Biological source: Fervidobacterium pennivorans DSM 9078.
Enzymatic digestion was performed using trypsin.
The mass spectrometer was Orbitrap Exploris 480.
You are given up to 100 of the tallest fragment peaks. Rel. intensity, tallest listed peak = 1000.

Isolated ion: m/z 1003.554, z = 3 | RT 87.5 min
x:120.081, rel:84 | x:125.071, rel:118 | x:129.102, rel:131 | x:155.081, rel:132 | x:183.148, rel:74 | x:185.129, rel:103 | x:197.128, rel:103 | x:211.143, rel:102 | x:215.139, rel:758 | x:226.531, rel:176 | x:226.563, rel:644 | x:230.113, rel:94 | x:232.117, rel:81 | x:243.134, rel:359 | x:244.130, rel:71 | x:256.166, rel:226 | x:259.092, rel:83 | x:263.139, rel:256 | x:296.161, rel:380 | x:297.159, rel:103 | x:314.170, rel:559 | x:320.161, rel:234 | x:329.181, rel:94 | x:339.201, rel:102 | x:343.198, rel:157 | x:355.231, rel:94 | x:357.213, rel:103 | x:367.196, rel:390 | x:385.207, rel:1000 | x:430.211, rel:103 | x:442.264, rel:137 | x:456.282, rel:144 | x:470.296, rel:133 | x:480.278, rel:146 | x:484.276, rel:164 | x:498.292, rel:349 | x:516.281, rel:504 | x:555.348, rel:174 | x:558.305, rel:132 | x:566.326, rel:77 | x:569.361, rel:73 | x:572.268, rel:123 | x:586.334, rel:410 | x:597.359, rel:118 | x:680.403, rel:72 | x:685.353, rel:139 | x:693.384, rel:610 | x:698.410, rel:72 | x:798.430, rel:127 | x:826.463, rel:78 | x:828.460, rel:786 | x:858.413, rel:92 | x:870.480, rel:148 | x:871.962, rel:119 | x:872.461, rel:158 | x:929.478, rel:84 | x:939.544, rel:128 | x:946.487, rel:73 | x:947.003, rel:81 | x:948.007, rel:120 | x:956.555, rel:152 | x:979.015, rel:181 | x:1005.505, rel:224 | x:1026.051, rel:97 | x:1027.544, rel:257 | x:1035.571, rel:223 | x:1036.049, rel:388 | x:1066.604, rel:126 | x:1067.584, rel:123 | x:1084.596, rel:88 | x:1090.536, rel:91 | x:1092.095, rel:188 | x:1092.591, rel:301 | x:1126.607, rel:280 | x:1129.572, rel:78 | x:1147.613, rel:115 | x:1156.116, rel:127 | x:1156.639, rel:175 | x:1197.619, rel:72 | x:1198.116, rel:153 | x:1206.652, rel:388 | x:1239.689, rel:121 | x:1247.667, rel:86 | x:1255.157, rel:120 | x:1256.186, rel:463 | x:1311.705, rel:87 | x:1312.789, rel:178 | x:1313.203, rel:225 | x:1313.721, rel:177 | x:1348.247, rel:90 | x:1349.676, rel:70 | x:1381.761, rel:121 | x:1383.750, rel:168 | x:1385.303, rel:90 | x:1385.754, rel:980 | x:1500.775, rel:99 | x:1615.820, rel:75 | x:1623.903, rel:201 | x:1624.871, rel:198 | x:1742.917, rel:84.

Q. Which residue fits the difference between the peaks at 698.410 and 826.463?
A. A residue mass of 128.059, that of glutamine (Q), matches the observed gap of 128.053.

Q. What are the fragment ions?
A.
120.081 → imm. F
155.081 → PG internal
185.129 → IA internal
197.128 → PV internal
215.139 → a2
230.113 → TQ internal
243.134 → b2
244.130 → DK internal
256.166 → IAA internal
263.139 → y2
296.161 → b3-H2O
314.170 → b3
320.161 → y3
329.181 → VTQ internal
343.198 → TQI internal
355.231 → QII internal
357.213 → a4
367.196 → b4-H2O
385.207 → b4
430.211 → PGFQ internal
442.264 → IVTQ internal
456.282 → TQII internal
470.296 → a5
480.278 → b5-H2O
498.292 → b5
516.281 → y5
558.305 → PGFQK internal
566.326 → PSKPVG internal
569.361 → a6
597.359 → b6
680.403 → b7-H2O
693.384 → y13²⁺
698.410 → b7
826.463 → b8
828.460 → y8
871.962 → y16²⁺
872.461 → y16²⁺ isotope
929.478 → y17²⁺
939.544 → b9
956.555 → y9
979.015 → y18²⁺
1035.571 → y19²⁺
1066.604 → y10-H2O
1067.584 → y10-NH3
1084.596 → y10
1092.095 → y20²⁺
1092.591 → y20²⁺ isotope
1147.613 → y21-NH3²⁺
1156.116 → y21²⁺
1198.116 → y22-NH3²⁺
1206.652 → y22²⁺
1247.667 → y23-NH3²⁺
1256.186 → y23²⁺
1348.247 → y25²⁺
1383.750 → y26²⁺
1385.754 → y13
1500.775 → y14
1623.903 → b15
1742.917 → y16

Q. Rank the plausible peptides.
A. EIAAIVTQIIVDKNDPGFQKPSKPVGPF
Certainty: confident, 99%

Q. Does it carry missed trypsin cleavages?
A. 1 altogether: after K13.

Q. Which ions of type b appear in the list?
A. b2, b3, b4, b5, b6, b7, b8, b9 and b15.

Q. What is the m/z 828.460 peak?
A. You are looking at y8 at m/z 828.460, which corresponds to the last 8 residues (PSKPVGPF), charge 1+.